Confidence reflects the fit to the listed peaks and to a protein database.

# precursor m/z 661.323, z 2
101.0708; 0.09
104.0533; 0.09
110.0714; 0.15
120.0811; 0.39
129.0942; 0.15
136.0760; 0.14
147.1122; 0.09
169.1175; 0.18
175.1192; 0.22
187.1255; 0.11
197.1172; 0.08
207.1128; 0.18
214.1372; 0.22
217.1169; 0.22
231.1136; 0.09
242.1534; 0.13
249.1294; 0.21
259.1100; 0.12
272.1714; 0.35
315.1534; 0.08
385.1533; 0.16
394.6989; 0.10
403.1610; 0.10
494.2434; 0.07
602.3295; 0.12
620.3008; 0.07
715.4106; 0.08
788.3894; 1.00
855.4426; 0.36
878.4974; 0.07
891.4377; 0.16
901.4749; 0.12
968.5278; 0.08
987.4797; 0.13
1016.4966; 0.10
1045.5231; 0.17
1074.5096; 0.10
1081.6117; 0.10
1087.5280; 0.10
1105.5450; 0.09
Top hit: EFGSLPATSEQR
How sure: 90%
Could also be: -
Mods: none
Formula: C56H88N16O21
Monoisotopic mass: 1320.6310 Da
Explained intensity: 36%
Bond coverage: 5 of 11
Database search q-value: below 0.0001
Observed mass: 1320.631 Da
Marked peaks:
175.1192,y1
620.3008,y5
788.3894,y7
394.6989,y7²⁺
901.4749,y8
1045.5231,y10
259.1100,b2-H2O
403.1610,b4-H2O
101.0708,imm. Q
120.0811,imm. F

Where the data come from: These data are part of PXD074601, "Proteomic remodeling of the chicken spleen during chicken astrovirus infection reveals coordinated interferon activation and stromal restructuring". Organism(s): Gallus gallus. Conditions of this sample: strain: specific-pathogen-free White Leghorn; material: spleen; time: 4 days post-infection. Peptides were generated by digestion with trypsin. The instrument in this experiment was Q Exactive.